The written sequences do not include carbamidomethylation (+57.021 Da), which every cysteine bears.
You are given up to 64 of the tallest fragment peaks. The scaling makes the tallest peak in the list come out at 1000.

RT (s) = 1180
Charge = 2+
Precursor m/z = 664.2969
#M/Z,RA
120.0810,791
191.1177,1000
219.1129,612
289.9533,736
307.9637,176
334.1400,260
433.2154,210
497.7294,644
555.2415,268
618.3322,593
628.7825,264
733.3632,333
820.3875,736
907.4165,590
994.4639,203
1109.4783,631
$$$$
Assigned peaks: y4 = 433.2154; y6 +GK = 618.3322; y7 +D = 733.3632; y8 +S = 820.3875; y9 +S = 907.4165; y10 +S = 994.4639; y10++ = 497.7294; y11 +D = 1109.4783; y11++ = 555.2415; y12++ +F = 628.7825; b2 +AF = 219.1129; b3 +D = 334.1400; a2 = 191.1177; imm. F = 120.0810
Candidates:
1) AFDSSSDGKNGSR (secure, 99%)
Molecular formula: C52H82N18O23 | Calculated mass: 1326.5800 Da | Error: -0.6 ppm | Explained intensity: 89% | Bond coverage: 8 of 12 | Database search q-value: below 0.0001 | Source protein: Anaerobically-induced outer membrane porin OprE (oprE, G3XDA5) | Position in protein: 268-280 | Taxon: Pseudomonas aeruginosa | Residues the ladder does not order: G8-K9, N10-R13

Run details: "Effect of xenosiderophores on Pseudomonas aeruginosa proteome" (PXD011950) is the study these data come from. Species of origin: Pseudomonas aeruginosa PAO1. Recorded for this sample: strain: PAO1; material: cell lysate; medium: iron-starvation medium. The enzyme used for digestion was trypsin. Instrument used: Q Exactive.